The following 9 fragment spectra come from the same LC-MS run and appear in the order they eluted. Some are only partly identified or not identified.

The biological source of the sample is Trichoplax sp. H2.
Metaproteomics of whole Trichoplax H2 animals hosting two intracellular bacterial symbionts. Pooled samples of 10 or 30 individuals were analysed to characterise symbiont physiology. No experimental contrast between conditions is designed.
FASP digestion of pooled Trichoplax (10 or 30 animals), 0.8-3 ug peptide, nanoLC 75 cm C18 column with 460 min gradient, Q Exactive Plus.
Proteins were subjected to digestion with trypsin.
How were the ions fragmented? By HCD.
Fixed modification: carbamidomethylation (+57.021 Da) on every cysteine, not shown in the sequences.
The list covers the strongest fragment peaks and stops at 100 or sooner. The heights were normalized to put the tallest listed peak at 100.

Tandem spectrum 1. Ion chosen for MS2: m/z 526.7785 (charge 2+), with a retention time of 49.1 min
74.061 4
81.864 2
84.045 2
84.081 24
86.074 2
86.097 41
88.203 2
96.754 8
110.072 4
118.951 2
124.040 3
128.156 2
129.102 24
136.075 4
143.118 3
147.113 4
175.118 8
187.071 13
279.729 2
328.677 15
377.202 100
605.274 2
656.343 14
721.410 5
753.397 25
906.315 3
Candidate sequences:
1. EGIPPQQQR 70%
Peak labels: 84.045 -> E-H2O immonium | 86.097 -> L/I immonium | 175.118 -> y1 | 187.071 -> b2 | 328.677 -> y5 2+ | 377.202 -> y6 2+ | 656.343 -> y5 | 753.397 -> y6

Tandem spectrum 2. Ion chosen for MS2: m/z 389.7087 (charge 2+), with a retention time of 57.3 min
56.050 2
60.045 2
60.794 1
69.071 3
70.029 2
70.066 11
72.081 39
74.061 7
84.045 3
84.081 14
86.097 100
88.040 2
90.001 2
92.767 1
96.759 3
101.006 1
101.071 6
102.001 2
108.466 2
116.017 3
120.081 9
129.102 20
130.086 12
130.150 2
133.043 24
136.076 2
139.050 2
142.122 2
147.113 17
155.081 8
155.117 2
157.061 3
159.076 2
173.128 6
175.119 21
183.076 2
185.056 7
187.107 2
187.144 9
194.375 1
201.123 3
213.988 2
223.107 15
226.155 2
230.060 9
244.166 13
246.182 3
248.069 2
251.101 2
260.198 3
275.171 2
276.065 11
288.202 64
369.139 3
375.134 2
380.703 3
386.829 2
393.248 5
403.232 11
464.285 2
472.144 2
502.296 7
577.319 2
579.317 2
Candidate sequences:
1. QADAFVK 85%
Error: +1.0 ppm
Order not fixed by the main ion series: Q1-A2
Peak labels: 72.081 -> V immonium | 84.045 -> Q-NH3 immonium | 84.081 -> K-NH3 immonium | 88.040 -> D immonium | 101.071 -> a1 | 120.081 -> F immonium | 129.102 -> y1-H2O | 130.086 -> y1-NH3 | 147.113 -> y1 | 183.076 -> b2-NH3 | 246.182 -> y2 | 369.139 -> b4-NH3 | 380.703 -> p-H2O 2+ | 393.248 -> y3 | 464.285 -> y4 | 579.317 -> y5

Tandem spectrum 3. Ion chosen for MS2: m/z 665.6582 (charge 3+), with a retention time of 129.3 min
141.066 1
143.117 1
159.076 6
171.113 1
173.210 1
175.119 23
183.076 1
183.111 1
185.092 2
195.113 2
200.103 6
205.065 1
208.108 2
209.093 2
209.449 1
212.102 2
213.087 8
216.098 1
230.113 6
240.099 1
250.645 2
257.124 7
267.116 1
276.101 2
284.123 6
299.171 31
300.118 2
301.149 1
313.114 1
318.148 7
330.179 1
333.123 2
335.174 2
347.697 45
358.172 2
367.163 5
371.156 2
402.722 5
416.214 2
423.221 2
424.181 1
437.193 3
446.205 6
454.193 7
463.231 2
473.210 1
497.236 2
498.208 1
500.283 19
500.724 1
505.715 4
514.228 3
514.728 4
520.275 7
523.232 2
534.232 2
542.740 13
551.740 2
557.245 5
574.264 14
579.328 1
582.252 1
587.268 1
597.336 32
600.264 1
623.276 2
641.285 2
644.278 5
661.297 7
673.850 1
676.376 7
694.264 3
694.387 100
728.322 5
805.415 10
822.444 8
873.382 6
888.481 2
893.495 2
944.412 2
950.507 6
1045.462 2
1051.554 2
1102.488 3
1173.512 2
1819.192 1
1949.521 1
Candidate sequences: no reliable match

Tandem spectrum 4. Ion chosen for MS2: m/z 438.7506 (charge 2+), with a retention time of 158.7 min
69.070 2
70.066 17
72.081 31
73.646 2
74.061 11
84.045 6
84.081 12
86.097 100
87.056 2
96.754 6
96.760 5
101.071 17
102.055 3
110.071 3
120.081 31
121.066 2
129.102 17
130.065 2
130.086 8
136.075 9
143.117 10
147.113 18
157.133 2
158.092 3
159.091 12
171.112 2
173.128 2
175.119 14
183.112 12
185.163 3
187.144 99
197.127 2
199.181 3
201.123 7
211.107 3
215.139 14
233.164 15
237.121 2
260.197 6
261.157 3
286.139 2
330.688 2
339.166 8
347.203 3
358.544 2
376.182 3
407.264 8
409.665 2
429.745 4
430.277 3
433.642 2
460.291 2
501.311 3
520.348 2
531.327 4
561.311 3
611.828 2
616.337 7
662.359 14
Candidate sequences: unassigned

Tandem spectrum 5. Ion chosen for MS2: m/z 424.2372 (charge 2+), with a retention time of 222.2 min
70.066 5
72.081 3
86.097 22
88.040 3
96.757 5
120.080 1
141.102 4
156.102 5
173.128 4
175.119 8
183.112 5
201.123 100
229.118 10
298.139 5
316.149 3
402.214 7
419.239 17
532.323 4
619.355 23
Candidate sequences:
1. DISLPFR 65%
Peak labels: 70.066 -> P immonium | 86.097 -> L/I immonium | 88.040 -> a1 | 120.080 -> F immonium | 175.119 -> y1 | 201.123 -> a2 | 229.118 -> b2 | 298.139 -> b3-H2O | 316.149 -> b3 | 402.214 -> y3-NH3 | 419.239 -> y3 | 532.323 -> y4 | 619.355 -> y5

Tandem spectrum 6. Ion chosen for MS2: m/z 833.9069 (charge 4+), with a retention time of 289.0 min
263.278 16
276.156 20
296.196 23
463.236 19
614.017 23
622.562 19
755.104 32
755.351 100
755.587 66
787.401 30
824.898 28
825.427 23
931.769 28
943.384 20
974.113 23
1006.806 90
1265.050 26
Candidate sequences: no peptide assigned

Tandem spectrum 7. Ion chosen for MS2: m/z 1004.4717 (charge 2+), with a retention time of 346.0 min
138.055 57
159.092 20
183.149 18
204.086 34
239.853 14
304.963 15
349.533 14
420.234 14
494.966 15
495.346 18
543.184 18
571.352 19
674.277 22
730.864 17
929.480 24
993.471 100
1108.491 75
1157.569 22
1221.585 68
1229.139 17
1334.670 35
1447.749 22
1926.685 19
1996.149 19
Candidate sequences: unassigned

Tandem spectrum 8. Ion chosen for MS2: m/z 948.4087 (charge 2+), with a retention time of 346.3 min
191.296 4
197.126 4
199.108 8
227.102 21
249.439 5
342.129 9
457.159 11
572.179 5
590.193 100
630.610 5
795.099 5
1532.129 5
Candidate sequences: not identified

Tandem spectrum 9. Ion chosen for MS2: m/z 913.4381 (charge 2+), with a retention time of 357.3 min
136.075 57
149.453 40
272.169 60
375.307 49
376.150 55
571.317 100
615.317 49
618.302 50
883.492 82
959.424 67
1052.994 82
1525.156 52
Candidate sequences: unassigned